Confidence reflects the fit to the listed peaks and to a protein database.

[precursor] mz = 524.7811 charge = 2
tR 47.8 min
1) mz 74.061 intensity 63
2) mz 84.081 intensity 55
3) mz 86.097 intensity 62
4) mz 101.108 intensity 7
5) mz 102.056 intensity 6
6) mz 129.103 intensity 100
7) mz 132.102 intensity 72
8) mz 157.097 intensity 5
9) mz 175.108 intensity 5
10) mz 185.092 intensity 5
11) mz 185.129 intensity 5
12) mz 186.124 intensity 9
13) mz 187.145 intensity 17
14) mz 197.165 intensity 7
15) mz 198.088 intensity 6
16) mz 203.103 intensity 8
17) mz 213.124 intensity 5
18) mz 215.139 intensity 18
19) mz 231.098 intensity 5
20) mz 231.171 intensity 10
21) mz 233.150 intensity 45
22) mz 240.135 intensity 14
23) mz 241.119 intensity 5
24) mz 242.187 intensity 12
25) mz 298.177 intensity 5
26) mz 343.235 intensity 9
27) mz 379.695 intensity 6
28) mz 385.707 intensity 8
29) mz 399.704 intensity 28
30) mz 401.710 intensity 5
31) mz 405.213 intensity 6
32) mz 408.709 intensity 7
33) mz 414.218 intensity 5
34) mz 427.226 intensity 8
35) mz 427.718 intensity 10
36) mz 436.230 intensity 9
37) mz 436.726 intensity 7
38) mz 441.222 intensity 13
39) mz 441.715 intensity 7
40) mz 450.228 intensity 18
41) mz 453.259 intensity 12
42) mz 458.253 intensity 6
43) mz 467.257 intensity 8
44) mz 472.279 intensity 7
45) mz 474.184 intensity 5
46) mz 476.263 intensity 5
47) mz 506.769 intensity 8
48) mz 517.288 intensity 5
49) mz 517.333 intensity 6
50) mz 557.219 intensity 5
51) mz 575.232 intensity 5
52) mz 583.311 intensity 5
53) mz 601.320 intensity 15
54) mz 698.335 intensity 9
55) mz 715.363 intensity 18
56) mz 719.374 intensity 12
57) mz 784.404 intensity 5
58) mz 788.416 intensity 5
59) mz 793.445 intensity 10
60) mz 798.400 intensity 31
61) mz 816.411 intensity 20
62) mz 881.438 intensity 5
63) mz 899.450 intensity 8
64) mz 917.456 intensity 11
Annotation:
132.102,y1
74.061,T immonium
86.097,L/I immonium
84.081,K-NH3 immonium
233.150,y2
798.400,b7-H2O
399.704,b7-H2O²⁺
816.411,b7
215.139,y2-H2O
715.363,b6
450.228,b8-H2O²⁺
601.320,b5
242.187,b2
917.456,b8
698.335,b6-NH3
343.235,b3
203.103,internal-TT
899.450,b8-H2O
408.709,b7²⁺
101.108,a1
472.279,b4
102.056,E immonium
788.416,a7
185.092,internal-TT-H2O
474.184,internal-TEEN
231.098,internal-TE
175.108,internal-TT-CO
583.311,b5-H2O
Top candidate: KLTEENTTL (99%)
PTMs: none
Monoisotopic mass: 1047.5448 Da
Precursor error: +2.7 ppm
Share of listed intensity explained: 61%
Bonds covered: 7 of 8
Precursor neutral mass: 1047.548 Da
Residues whose order the peaks leave open: K1-L2

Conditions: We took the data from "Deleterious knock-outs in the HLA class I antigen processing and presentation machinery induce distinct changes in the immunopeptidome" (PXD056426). The sample was sourced from Homo sapiens. Data were acquired on peptides that had not been treated with a protease. The peptide ions were fragmented by HCD; the mass spectrometer was Q Exactive HF.